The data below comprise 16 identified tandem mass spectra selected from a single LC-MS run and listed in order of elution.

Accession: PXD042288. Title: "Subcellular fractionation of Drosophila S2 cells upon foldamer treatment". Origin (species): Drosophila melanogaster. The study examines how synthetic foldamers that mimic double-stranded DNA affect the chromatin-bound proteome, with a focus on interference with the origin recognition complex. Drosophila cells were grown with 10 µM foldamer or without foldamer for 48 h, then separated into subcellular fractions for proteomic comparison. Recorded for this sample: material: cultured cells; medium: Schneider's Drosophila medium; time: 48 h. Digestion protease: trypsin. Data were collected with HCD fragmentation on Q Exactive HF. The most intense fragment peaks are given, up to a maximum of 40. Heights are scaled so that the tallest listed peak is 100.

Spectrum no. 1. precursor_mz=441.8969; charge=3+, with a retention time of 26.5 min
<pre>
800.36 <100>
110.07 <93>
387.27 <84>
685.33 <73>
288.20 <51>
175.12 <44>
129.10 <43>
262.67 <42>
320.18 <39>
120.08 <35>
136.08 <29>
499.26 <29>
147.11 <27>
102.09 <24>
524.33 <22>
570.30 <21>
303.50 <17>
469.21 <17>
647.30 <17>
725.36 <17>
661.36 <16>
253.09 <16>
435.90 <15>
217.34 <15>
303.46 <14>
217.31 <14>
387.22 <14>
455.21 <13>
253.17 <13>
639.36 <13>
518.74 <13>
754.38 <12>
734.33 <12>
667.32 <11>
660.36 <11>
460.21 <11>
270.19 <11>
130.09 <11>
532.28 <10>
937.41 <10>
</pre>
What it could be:
1. LRGDGADDHVLR (prob. 99%)
Calculated monoisotopic mass: 1322.6691 Da; Cleavages seen: 8 of 11; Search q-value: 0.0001; Source protein: Tubulin-specific chaperone A (Tbca, Q9V9U7); Protein positions: 40-51; Neutral mass: 1322.669 Da
Identified fragments:
- immonium H, 110.07
- y1, 175.12
- internal-DH, 253.09
- b2-NH3, 253.17
- y4++, 262.67
- b2, 270.19
- y2, 288.20
- y5++, 320.18
- y3, 387.27
- p-H2O+++, 435.90
- b9-H2O++, 460.21
- b9++, 469.21
- b5, 499.26
- b10++, 518.74
- y4, 524.33
- b6, 570.30
- y5, 639.36
- b7-H2O, 667.32
- b7, 685.33
- y6, 754.38
- b8, 800.36
- b9, 937.41

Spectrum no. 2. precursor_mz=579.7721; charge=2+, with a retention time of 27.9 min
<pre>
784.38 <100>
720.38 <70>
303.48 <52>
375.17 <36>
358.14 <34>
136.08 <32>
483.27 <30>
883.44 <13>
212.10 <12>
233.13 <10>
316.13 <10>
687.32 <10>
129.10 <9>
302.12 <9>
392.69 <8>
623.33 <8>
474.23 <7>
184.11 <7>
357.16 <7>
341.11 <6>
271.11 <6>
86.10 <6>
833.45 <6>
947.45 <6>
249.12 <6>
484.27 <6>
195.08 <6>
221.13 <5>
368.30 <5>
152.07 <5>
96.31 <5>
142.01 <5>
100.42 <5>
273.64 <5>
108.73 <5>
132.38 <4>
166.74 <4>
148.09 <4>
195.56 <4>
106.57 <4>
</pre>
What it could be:
1. NPYPGM[Oxidation]PGPGR (prob. 90%)
Calculated monoisotopic mass: 1157.5288 Da; Cleavages seen: 4 of 10; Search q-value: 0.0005; Source protein: IGF-II mRNA-binding protein, isoform L (Imp, M9NF14); Protein positions: 129-139; Neutral mass: 1157.530 Da
Identified fragments:
- immonium Y, 136.08
- a2, 184.11
- b2-NH3, 195.08
- b2, 212.10
- internal-PGM[Oxidation], 302.12
- b3-H2O, 357.16
- b3-NH3, 358.14
- b3, 375.17
- y8++, 392.69
- y9++, 474.23
- y5, 483.27
- y7-CH4SO, 623.33
- y7, 687.32
- y8-CH4SO, 720.38
- y8, 784.38
- y9-CH4SO, 883.44
- y9, 947.45

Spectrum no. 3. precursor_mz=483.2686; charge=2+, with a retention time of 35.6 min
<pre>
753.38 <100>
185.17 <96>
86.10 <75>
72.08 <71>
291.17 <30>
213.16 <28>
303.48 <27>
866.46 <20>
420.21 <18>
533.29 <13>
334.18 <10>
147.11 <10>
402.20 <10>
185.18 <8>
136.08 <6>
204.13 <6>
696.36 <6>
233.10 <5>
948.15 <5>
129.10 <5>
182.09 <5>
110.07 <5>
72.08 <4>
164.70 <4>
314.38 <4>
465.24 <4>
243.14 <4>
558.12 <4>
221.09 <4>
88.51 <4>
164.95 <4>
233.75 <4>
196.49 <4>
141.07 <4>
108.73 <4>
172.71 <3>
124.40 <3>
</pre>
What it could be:
1. VLGYIESGK (prob. 99%)
Calculated monoisotopic mass: 964.5229 Da; Cleavages seen: 8 of 8; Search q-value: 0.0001; Neutral mass: 964.523 Da
Identified fragments:
- immonium V, 72.08
- immonium L/I, 86.10
- y1-H2O, 129.10
- immonium Y, 136.08
- y1, 147.11
- a2, 185.17
- y2, 204.13
- b2, 213.16
- internal-GY, 221.09
- internal-IE, 243.14
- y3, 291.17
- internal-LGY, 334.18
- y4-H2O, 402.20
- y4, 420.21
- y5, 533.29
- y6, 696.36
- y7, 753.38
- y8, 866.46

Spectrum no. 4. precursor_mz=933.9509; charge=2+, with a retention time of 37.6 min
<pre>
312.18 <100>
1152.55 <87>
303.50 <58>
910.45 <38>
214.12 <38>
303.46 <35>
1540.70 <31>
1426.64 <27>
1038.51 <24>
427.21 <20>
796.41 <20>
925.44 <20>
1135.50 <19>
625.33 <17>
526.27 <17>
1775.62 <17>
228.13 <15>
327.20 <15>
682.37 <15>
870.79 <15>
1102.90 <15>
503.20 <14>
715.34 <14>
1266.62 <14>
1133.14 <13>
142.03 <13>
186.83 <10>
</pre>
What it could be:
1. VNINC[+58.0055]INQNNGVVDHR (prob. 90%)
Source protein: GEO06356p1 (Uev1A, Q9VRL1); Protein positions: 88-103; Neutral mass: 1865.887 Da
Identified fragments:
- b2, 214.12
- internal-NI, 228.13
- y2, 312.18
- b3, 327.20
- y3, 427.21
- y4, 526.27
- y6, 682.37
- b6, 715.34
- y7, 796.41
- y8, 910.45
- p-NH3++, 925.44
- y9, 1038.51
- y10, 1152.55
- y12, 1426.64
- y13, 1540.70

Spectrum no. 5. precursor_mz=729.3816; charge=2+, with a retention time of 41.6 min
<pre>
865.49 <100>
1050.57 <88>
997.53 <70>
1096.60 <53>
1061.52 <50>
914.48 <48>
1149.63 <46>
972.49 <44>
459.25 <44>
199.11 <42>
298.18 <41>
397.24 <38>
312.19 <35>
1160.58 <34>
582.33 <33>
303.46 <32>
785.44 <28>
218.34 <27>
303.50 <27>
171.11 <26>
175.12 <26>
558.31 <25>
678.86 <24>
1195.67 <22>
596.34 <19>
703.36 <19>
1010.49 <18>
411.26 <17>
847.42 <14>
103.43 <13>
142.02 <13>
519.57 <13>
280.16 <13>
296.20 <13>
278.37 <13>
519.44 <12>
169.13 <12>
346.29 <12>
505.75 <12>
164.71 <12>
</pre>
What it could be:
1. TPVVM[Oxidation]ENLVFHR (prob. 99%)
Calculated monoisotopic mass: 1456.7497 Da; Cleavages seen: 9 of 11; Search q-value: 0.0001; Neutral mass: 1456.749 Da
Identified fragments:
- a2, 171.11
- y1, 175.12
- b2, 199.11
- b3-H2O, 280.16
- internal-PVV, 296.20
- b3, 298.18
- b4, 397.24
- y3, 459.25
- y4, 558.31
- y11++, 678.86
- y6, 785.44
- y7, 914.48
- y8-CH4SO, 997.53
- y8, 1061.52
- y9, 1160.58

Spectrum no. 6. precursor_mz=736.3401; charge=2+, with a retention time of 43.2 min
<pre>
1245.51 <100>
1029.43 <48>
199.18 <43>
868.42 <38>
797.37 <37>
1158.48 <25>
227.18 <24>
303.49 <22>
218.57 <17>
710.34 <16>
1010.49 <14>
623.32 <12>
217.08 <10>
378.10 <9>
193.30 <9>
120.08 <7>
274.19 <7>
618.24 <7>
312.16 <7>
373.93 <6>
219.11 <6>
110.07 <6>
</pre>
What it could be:
1. LLSEC[+58.0055]ASSAEFTR (prob. 90%)
Source protein: Protein transport protein Sec31A (Sec31, A0A0B4LEZ1); Protein positions: 667-679; Neutral mass: 1470.666 Da
Identified fragments:
- immonium F, 120.08
- a2, 199.18
- internal-SE, 217.08
- b2, 227.18
- internal-SEC[+58.0055], 378.10
- y5, 623.32
- y6, 710.34
- y7, 797.37
- y8, 868.42
- y9, 1029.43
- y10, 1158.48
- y11, 1245.51

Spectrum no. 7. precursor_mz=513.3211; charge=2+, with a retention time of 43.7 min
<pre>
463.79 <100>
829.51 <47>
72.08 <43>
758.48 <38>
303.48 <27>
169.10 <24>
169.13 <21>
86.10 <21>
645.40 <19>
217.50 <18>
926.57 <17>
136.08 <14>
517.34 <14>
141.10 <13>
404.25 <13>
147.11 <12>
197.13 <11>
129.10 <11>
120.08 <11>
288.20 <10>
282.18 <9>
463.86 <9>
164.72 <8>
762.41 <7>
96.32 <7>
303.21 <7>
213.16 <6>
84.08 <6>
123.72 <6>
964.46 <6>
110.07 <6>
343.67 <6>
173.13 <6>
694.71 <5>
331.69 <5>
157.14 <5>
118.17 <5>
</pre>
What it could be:
1. VPALQLTGVK (prob. 99%)
Calculated monoisotopic mass: 1024.6281 Da; Cleavages seen: 8 of 9; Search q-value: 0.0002; Neutral mass: 1024.628 Da
Identified fragments:
- immonium V, 72.08
- immonium K-NH3, 84.08
- immonium L/I, 86.10
- y1-H2O, 129.10
- internal-PA-CO, 141.10
- y1, 147.11
- internal-PA, 169.10
- a2, 169.13
- b2, 197.13
- internal-PAL, 282.18
- y3, 303.21
- y4, 404.25
- y9++, 463.79
- y5, 517.34
- y6, 645.40
- y7, 758.48
- y8, 829.51
- y9, 926.57

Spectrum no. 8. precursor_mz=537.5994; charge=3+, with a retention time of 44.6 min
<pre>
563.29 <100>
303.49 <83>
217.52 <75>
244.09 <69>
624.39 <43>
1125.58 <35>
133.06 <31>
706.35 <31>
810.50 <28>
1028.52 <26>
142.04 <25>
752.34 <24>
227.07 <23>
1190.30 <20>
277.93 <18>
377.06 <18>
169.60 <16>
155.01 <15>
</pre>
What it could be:
1. DQLEPGC[+58.0055]SVLLNHK (prob. 90%)
Source protein: 26S proteasome regulatory subunit 4 (Rpt2, P48601); Protein positions: 141-154; Neutral mass: 1609.776 Da
Identified fragments:
- b2-NH3, 227.07
- b2, 244.09
- y10++, 563.29
- y5, 624.39
- y7, 810.50
- y9, 1028.52
- y10, 1125.58

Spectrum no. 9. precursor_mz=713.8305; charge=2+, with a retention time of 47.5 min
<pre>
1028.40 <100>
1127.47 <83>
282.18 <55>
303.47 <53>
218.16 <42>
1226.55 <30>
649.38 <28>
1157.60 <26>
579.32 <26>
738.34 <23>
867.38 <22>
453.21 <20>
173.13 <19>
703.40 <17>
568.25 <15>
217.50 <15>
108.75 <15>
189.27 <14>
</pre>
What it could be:
1. VTVVC[+58.0055]EAVDYDR (prob. 90%)
Source protein: Bifunctional purine biosynthesis protein ATIC (BEST:GH11240, Q9VC18); Protein positions: 142-153; Neutral mass: 1425.646 Da
Identified fragments:
- a2, 173.13
- b3-H2O, 282.18
- y3, 453.21
- y4, 568.25
- y6, 738.34
- y7, 867.38
- y8, 1028.40
- y9, 1127.47
- y10, 1226.55

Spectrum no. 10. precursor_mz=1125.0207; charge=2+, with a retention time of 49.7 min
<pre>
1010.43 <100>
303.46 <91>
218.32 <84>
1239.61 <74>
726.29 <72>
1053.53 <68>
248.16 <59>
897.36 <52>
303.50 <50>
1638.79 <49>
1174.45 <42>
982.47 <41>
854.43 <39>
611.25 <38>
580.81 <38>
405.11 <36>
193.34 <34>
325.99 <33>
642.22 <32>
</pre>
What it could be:
1. AC[+58.0055]IAGHDGNIWAQSSGFEVTK (prob. 90%)
Source protein: Profilin (chic, P25843); Protein positions: 20-40; Neutral mass: 2248.027 Da
Identified fragments:
- y2, 248.16
- b6, 611.25
- b7, 726.29
- y8, 854.43
- b9, 897.36
- y9, 982.47
- b10, 1010.43
- y10, 1053.53
- y11, 1239.61
- y15, 1638.79

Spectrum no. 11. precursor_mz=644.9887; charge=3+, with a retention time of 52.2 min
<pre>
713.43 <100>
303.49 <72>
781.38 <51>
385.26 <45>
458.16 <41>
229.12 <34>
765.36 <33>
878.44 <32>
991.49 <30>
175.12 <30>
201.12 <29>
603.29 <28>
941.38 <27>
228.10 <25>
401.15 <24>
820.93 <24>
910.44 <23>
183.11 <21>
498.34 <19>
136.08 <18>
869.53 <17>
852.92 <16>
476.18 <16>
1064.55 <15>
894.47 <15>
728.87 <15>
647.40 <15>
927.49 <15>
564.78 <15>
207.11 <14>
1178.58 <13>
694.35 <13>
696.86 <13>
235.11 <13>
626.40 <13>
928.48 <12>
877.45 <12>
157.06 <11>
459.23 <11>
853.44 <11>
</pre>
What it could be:
1. IDFTLTNHNDDLM[Oxidation]VIR (prob. 99%)
Calculated monoisotopic mass: 1931.9411 Da; Cleavages seen: 8 of 15; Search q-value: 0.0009; Neutral mass: 1931.944 Da
Identified fragments:
- y1, 175.12
- a2, 201.12
- b2, 229.12
- b4-H2O, 459.23
- y9++, 564.78
- y5, 647.40
- y12++, 728.87
- y14-CH4SO++, 820.93
- y14++, 852.92
- y7, 877.45
- y15-CH4SO++, 878.44
- y15++, 910.44
- y8-CH4SO, 927.49
- y8, 991.49
- y9-CH4SO, 1064.55

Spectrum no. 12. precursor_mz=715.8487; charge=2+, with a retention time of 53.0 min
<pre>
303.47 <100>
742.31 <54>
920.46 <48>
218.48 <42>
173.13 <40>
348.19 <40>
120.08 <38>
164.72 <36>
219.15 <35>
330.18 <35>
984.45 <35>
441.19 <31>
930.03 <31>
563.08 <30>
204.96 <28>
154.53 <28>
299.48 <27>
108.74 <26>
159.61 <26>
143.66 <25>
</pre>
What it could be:
1. VTFVELVSDM[Oxidation]M[Oxidation]K (prob. 90%)
Calculated monoisotopic mass: 1429.6833 Da; Cleavages seen: 4 of 11; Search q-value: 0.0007; Source protein: GDP-mannose 4,6 dehydratase (Gmd, Q9VMW9); Protein positions: 372-383; Neutral mass: 1429.683 Da
Identified fragments:
- immonium F, 120.08
- a2, 173.13
- b3-H2O, 330.18
- b3, 348.19
- y3, 441.19
- y6, 742.31
- y8, 984.45

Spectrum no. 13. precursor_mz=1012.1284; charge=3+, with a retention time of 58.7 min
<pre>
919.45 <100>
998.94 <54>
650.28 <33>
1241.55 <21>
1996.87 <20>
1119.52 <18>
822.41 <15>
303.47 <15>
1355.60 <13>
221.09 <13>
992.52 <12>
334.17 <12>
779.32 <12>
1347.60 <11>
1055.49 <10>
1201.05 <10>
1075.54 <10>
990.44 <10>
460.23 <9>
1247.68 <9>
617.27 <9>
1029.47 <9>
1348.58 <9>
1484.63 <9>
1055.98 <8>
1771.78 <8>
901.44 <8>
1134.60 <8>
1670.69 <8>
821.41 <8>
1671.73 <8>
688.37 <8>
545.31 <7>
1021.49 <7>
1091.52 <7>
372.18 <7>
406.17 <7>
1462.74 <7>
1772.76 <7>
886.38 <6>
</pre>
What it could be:
1. GYIWNYGALPQTWENPDHIEPSTGC[+58.0055]K (prob. 90%)
Neutral mass: 3033.363 Da
Identified fragments:
- b2, 221.09
- b3, 334.17
- internal-NYGA, 406.17
- b5-NH3, 617.27
- y6, 650.28
- y7, 779.32
- y15++, 886.38
- y17-NH3++, 990.44
- y17++, 998.94
- b9-NH3, 1021.49
- y9, 1029.47
- y18++, 1055.49
- y20++, 1119.52
- y21++, 1201.05
- y11, 1241.55
- y12, 1355.60
- y13, 1484.63
- y14, 1670.69
- y15, 1771.78
- y17, 1996.87

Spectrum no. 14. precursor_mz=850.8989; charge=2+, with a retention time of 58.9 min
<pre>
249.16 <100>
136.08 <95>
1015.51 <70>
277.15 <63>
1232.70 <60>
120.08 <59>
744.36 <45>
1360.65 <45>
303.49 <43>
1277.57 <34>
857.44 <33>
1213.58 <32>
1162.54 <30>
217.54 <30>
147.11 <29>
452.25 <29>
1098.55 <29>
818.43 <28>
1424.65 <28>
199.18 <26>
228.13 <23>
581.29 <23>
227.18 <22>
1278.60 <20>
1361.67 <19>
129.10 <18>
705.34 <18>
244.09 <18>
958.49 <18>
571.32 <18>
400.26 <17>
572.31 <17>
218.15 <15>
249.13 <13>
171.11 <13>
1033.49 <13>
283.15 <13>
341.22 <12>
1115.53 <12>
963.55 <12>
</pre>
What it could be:
1. LYFDM[Oxidation]GTLYESFAK (prob. 99%)
Calculated monoisotopic mass: 1699.7804 Da; Cleavages seen: 11 of 13; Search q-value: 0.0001; Neutral mass: 1699.783 Da
Identified fragments:
- immonium F, 120.08
- y1-H2O, 129.10
- immonium Y, 136.08
- y1, 147.11
- y2, 218.15
- a2, 249.16
- b2, 277.15
- y4, 452.25
- y5, 581.29
- y6, 744.36
- y7, 857.44
- y8, 958.49
- y9, 1015.51
- y10-CH4SO, 1098.55
- y10, 1162.54
- y11, 1277.57
- y12-CH4SO, 1360.65
- y12, 1424.65
Another precursor seems to contribute: GGIIDEQAVLDGLESGK (2+), giving b3 228.13, b4 341.22, y7 705.34, y8 818.43

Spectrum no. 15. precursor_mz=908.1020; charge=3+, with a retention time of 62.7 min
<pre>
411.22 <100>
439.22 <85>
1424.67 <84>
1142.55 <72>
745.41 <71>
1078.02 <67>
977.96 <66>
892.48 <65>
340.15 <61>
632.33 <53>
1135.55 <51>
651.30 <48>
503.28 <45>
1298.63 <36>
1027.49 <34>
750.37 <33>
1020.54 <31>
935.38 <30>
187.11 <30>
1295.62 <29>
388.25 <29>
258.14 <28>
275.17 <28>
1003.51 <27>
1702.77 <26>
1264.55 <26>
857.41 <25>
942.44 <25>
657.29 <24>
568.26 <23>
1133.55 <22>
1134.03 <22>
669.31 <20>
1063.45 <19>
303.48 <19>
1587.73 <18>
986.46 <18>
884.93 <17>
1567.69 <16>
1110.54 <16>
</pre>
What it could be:
1. [Gln->pyro-Glu]-QIDVETVADRNAEYDQFLEDIQK (prob. 99%)
Calculated monoisotopic mass: 2721.2770 Da; Cleavages seen: 18 of 22; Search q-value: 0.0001; Source protein: Cofilin/actin-depolymerizing factor homolog (tsr, P45594); Protein positions: 36-58; Neutral mass: 2721.284 Da
Identified fragments:
- y2-NH3, 258.14
- y2, 275.17
- b3, 340.15
- y3, 388.25
- a4, 411.22
- b4, 439.22
- y4, 503.28
- b5, 568.26
- y5, 632.33
- b6-H2O, 651.30
- b6, 669.31
- y6, 745.41
- b7-H2O, 750.37
- y14++, 884.93
- y7, 892.48
- y15++, 942.44
- y16++, 977.96
- y8-NH3, 1003.51
- y8, 1020.54
- y17++, 1027.49
- y18++, 1078.02
- b10, 1110.54
- y19-H2O++, 1133.55
- y19-NH3++, 1134.03
- y19++, 1142.55
- b12, 1295.62
- y10, 1298.63
- b13, 1424.67
- b14, 1587.73
- b15, 1702.77

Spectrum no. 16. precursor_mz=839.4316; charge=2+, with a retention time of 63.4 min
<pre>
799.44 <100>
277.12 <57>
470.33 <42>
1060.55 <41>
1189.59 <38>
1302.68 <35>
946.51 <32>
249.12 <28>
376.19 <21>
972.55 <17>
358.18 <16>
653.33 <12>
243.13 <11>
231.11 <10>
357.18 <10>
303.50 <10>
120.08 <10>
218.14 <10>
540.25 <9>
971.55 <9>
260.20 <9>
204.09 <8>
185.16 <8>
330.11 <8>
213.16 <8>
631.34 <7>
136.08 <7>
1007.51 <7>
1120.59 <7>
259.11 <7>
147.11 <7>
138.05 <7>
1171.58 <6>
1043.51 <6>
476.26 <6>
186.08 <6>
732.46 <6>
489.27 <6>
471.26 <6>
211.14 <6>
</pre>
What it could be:
1. EFVLENFPAC[+58.0055]PLLK (prob. 90%)
Neutral mass: 1676.849 Da
Identified fragments:
- immonium F, 120.08
- y1, 147.11
- internal-VL-CO, 185.16
- internal-PL, 211.14
- internal-VL, 213.16
- internal-LE, 243.13
- a2, 249.12
- b2-H2O, 259.11
- y2, 260.20
- b2, 277.12
- internal-PAC[+58.0055], 330.11
- internal-LEN, 357.18
- b3-H2O, 358.18
- b3, 376.19
- y4, 470.33
- b4-H2O, 471.26
- b4, 489.27
- internal-PAC[+58.0055]PL, 540.25
- y5, 631.34
- internal-PAC[+58.0055]PLL, 653.33
- y7, 799.44
- y8, 946.51
- y9-NH3, 1043.51
- y9, 1060.55
- y10-H2O, 1171.58
- y10, 1189.59
- y11, 1302.68